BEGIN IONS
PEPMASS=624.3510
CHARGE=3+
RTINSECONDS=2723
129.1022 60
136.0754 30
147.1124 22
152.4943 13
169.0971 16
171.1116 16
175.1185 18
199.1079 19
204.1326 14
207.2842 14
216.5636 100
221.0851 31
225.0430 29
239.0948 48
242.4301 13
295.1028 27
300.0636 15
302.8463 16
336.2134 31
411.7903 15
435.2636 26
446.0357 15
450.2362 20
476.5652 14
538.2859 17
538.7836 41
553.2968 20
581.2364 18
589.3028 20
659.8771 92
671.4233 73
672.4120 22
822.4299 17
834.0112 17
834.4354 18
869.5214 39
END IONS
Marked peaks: 175.1185 -> y1, 671.4233 -> y6, 336.2134 -> y6^2, 869.5214 -> y8, 435.2636 -> y8^2, 659.8771 -> y13^2, 169.0971 -> b2, 553.2968 -> b6, 834.4354 -> b9, 450.2362 -> internal-PPSPA
Sequence: APSTPVPPSPAPTPGLTKR [0.90]
Modifications: none | Theoretical neutral mass: 1870.0312 Da | Error: -0.0 ppm | Share of listed intensity explained: 35% | From protein: Microspherule protein 1 (Mcrs1, Q99L90) | Protein positions: 100-118 | Observed mass: 1870.031 Da | Residues the ladder does not order: A1-P2, S3-V6, P7-S9, P10-A11, P12-T13, P14-K18

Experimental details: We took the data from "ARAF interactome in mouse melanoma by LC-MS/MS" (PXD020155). The material is from Mus musculus. Recorded for this sample: strain: NRAS-mutated mouse melanoma cells; material: cultured melanoma cells; medium: HAM F-12 with 10% fetal bovine serum; extract: anti-ARAF immunoprecipitation, on-bead tryptic digest. The digest was prepared with trypsin. Instrument and fragmentation method: Q Exactive HF-X, HCD.